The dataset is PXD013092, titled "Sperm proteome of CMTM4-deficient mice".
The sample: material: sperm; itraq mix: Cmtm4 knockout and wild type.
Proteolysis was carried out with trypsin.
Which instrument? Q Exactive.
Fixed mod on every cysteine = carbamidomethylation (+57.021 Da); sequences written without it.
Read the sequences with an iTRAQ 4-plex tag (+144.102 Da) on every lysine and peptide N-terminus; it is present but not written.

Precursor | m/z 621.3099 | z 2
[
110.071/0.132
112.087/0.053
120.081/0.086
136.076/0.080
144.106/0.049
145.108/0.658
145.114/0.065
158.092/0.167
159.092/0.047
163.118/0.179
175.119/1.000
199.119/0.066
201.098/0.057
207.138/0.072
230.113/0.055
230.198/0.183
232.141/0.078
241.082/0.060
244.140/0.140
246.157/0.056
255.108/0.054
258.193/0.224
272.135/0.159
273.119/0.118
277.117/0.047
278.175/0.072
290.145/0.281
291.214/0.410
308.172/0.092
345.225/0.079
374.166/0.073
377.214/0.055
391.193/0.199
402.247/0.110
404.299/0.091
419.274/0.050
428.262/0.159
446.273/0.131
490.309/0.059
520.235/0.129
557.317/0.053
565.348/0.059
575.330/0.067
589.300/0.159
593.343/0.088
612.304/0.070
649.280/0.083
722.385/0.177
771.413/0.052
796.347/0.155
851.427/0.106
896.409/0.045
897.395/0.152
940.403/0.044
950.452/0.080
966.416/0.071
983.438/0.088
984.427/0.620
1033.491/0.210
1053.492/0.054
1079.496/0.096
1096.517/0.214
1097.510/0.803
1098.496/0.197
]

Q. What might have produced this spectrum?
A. LSTFEETN(+0.98)R (very strong, 99%)

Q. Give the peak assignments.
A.
175.119,y1+
145.108,cleaved tag
984.427,y8+
290.145,y2+
258.193,b1+
391.193,y3+
230.198,a1+
722.385,b5+
158.092,y1-NH3+
272.135,y2-H2O+
428.262,b3-H2O+
796.347,y6+
897.395,y7+
446.273,b3+
520.235,y4+
273.119,y2-NH3+
851.427,b6+
593.343,b4+
120.081,imm(F)
649.280,y5+
345.225,b2+
374.166,y3-NH3+
966.416,y8-H2O+
612.304,precursor-H2O++
575.330,b4-H2O+
565.348,a4+
112.087,imm(R-NH3)
277.117,FE internal

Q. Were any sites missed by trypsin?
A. No missed sites.